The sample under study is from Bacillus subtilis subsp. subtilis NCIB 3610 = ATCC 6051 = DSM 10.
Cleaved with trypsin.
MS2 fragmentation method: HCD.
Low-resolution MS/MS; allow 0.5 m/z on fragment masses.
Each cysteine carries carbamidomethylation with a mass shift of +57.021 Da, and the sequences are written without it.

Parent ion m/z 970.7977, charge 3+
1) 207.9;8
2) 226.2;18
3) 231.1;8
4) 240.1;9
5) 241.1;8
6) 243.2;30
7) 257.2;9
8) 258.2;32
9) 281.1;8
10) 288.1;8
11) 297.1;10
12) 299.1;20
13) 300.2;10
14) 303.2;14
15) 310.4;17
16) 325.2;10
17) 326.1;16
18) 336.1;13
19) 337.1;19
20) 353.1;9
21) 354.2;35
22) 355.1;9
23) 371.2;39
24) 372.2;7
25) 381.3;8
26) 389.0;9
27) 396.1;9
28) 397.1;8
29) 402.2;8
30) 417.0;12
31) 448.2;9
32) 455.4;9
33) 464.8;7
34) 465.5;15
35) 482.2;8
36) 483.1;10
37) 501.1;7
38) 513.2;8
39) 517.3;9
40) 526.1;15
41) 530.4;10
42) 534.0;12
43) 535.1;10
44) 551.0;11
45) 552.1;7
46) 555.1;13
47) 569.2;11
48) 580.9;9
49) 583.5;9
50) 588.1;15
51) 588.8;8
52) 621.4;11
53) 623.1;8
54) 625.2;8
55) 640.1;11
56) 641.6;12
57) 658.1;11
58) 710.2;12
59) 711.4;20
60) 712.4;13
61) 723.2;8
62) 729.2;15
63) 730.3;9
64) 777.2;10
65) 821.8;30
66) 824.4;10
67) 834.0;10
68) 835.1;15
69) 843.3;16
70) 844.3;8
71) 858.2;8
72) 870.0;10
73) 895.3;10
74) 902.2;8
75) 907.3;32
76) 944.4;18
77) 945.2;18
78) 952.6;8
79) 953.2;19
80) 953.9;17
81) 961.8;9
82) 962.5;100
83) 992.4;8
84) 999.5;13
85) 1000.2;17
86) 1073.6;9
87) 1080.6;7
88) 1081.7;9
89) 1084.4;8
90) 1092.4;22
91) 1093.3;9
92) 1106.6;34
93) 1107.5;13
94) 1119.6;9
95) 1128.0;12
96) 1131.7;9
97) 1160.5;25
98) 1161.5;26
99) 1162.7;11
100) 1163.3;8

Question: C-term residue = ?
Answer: Lysine (K)

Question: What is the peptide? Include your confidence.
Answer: QNQQSAAGQGQFGTEFASETNAQQVRK [99%]

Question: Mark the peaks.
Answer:
| m/z | ion |
|---|---|
| 303.2 | y2 |
| 402.2 | y3 |
| 530.4 | y4 |
| 658.1 | y5 |
| 729.2 | y6 |
| 843.3 | y7 |
| 944.4 | y8 |
| 1073.6 | y9 |
| 1160.5 | y10 |
| 907.3 | y16^2 |
| 999.5 | y18^2 |
| 1163.3 | y22^2 |
| 371.2 | b3 |
| 513.2 | y4-17 |
| 354.2 | b3-17 |
| 482.2 | b4-17 |
| 710.2 | b7-18 |
| 895.3 | b9-18 |
| 355.1 | b3-17 M+1 |
| 372.2 | b3 M+1 |
| 844.3 | y7 M+1 |